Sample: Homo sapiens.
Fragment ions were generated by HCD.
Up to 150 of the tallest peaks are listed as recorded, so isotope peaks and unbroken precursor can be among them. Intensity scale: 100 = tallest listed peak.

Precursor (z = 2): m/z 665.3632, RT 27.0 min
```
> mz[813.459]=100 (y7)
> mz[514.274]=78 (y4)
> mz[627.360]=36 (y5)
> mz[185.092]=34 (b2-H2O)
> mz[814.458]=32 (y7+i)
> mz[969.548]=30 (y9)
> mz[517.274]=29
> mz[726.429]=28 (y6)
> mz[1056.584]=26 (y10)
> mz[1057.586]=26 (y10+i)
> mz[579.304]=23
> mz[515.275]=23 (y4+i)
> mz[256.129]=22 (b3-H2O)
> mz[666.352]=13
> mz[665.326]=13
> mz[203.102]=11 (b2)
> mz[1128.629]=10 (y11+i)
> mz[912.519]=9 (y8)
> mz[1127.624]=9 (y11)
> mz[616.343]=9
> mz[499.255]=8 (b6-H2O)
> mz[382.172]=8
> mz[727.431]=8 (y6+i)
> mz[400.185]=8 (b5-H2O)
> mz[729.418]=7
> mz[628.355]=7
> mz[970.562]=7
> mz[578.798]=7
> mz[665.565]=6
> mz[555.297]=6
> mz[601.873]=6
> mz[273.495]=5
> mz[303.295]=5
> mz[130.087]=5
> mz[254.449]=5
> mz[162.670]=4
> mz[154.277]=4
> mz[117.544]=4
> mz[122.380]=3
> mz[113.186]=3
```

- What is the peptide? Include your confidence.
  TTASGVSVLPQNR, near certain

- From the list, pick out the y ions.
  y4, y5, y6, y7, y8, y9, y10 and y11.

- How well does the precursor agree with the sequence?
  Expected m/z 665.3597; deviation +5.3 ppm.